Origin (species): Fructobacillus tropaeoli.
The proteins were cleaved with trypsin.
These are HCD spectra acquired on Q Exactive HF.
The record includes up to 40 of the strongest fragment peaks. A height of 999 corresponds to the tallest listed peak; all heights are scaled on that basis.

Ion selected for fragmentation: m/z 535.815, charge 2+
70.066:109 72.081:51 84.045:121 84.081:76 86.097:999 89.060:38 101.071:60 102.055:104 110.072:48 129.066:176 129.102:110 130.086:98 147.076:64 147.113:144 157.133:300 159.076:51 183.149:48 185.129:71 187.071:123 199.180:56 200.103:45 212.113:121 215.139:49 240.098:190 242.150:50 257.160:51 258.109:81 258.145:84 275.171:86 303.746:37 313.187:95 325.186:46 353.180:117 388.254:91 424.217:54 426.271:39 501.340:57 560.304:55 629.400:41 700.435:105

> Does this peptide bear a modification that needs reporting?
Negative.

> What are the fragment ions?
y(1) +K = 147.11; y(2) +Q = 275.17; y(3) +L = 388.25; y(4) +I = 501.34; y(5) +Q = 629.40; y(6) +A = 700.44; b(2) +EQ = 258.11; y(1)-H2O = 129.10; y(1)-NH3 = 130.09; y(2)-H2O = 257.16; y(2)-NH3 = 258.15; b(2)-H2O = 240.10; b(3)-H2O = 353.18; b(4)-H2O = 424.22; a(1) = 102.06; internal-LA-CO = 157.13; internal-LA = 185.13; internal-AQ = 200.10; internal-QL = 242.15; internal-QLA = 313.19; internal-LAQI = 426.27; imm E-H2O = 84.05; imm K-NH3 = 84.08; imm L/I = 86.10; imm Q = 101.07

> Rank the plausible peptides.
EQLAQILQK
ID confidence: confident, 99%

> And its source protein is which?
Thioredoxin (FTRO_0012760, A0A3F3HC46), residues 95 to 103.

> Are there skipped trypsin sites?
The peptide contains none.